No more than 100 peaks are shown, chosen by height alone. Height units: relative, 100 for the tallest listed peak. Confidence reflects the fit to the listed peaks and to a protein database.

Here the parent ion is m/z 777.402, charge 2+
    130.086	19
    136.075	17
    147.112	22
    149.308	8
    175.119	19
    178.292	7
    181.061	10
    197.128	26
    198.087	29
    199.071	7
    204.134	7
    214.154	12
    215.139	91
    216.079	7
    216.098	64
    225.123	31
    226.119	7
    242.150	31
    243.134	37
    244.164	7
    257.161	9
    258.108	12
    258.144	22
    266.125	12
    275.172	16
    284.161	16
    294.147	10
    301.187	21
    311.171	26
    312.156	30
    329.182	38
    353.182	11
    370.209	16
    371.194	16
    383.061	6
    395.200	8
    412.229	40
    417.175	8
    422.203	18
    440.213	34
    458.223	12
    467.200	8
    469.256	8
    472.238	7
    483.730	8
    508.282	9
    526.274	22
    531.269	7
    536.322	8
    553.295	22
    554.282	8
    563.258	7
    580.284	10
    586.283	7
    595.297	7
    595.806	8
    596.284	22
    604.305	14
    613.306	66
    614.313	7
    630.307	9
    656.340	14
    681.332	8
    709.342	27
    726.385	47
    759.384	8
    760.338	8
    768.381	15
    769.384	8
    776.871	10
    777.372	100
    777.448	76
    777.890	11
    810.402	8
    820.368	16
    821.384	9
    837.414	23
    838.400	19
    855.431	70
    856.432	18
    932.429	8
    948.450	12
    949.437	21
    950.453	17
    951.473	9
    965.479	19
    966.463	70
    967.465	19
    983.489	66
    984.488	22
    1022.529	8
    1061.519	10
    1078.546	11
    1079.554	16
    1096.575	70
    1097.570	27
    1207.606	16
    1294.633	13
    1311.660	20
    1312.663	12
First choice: ELSQLQELSNHQK
Certainty: near certain, 99%
Modifications: none
Formula: C65H108N20O24
Theoretical neutral mass: 1552.7845 Da
Matched intensity: 67%
Source protein: Kinesin-like protein (KIF5C, A0A6J2CKN6)
Protein positions: 532-544
Precursor neutral mass: 1552.789 Da
Residues whose order the peaks leave open: E1-L2, S3-Q4
What each peak is: 130.086 -> y1-NH3 | 147.112 -> y1 | 198.087 -> int(SQ-H2O) | 214.154 -> int(QL-CO) | 215.139 -> a2 | 216.098 -> int(SQ) | 225.123 -> b2-H2O | 242.150 -> int(QL) | 243.134 -> b2 | 257.161 -> y2-H2O | 258.108 -> int(QE) | 258.144 -> y2-NH3 | 266.125 -> int(HQ) | 275.172 -> y2 | 311.171 -> int(LSQ-H2O) | 312.156 -> b3-H2O | 329.182 -> int(LSQ) | 353.182 -> int(LQE-H2O) | 370.209 -> int(QLQ) | 371.194 -> int(LQE) | 395.200 -> y3-NH3 | 412.229 -> y3 | 440.213 -> b4-H2O | 458.223 -> b4 | 467.200 -> int(SNHQ) | 483.730 -> y8-NH3++ | 526.274 -> y4 | 553.295 -> b5-H2O | 554.282 -> b5-NH3 | 595.297 -> y5-H2O | 596.284 -> y5-NH3 | 604.305 -> y10-NH3++ | 613.306 -> y5 | 614.313 -> y5 isotope | 656.340 -> y11++ | 726.385 -> y6 | 810.402 -> b7-H2O | 837.414 -> y7-H2O | 838.400 -> y7-NH3 | 855.431 -> y7 | 856.432 -> y7 isotope | 965.479 -> y8-H2O | 966.463 -> y8-NH3 | 967.465 -> y8-NH3 isotope | 983.489 -> y8 | 984.488 -> y8 isotope | 1079.554 -> y9-NH3 | 1096.575 -> y9 | 1097.570 -> y9 isotope | 1207.606 -> y10-NH3 | 1294.633 -> y11-NH3 | 1311.660 -> y11 | 1312.663 -> y11 isotope

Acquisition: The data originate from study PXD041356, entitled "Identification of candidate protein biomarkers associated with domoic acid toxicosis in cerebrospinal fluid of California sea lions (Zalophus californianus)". The origin of the sample is Zalophus californianus. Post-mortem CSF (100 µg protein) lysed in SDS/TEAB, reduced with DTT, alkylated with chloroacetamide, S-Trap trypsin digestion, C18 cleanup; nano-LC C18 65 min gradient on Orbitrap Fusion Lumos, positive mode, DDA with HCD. The sample: material: cerebrospinal fluid; setting: stranded animals in rehabilitation, collected post-mortem. The protease used was trypsin. What were the spectra measured on? Orbitrap Fusion Lumos.